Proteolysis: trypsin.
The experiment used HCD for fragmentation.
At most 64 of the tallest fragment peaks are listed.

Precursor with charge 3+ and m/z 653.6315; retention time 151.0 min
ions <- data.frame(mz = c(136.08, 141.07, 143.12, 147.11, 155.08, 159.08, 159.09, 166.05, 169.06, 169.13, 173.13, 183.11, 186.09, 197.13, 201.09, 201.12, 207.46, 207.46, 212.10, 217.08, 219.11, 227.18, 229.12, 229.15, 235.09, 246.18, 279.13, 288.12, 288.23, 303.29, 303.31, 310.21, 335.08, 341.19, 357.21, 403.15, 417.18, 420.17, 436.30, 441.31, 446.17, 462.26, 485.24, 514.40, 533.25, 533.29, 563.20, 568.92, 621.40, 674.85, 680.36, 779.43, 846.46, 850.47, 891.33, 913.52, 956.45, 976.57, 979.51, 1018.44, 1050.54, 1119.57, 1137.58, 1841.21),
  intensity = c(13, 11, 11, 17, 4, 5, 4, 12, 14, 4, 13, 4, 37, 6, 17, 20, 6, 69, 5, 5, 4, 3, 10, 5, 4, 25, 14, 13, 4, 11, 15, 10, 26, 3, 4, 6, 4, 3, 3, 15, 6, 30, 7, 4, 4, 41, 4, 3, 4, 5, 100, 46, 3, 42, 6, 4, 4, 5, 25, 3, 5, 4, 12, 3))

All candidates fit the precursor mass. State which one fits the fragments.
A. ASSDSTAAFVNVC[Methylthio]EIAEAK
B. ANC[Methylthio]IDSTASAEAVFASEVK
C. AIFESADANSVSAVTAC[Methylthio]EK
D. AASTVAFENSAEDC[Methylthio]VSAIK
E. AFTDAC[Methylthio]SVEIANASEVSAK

Answer B: ANC[Methylthio]IDSTASAEAVFASEVK. Count of matched b and y ions: 2 for A, 13 for B, 1 for C, 1 for D and 3 for E.

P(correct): 99%
Matched peaks: 147.11 is y1, 246.18 is y2, 462.26 is y4, 533.29 is y5, 680.36 is y6, 779.43 is y7, 850.47 is y8, 979.51 is y9, 1050.54 is y10, 1137.58 is y11, 186.09 is b2, 335.08 is b3, 563.20 is b5, 229.15 is y2-NH3, 357.21 is y3-H2O, 1119.57 is y11-H2O, 169.06 is b2-NH3, 891.33 is b9-H2O, 141.07 is internal AS-H2O, 159.08 is internal AS, 201.09 is internal AE, 201.12 is internal ID-CO, 217.08 is internal SE, 219.11 is internal FA, 229.12 is internal ID, 288.12 is internal SAE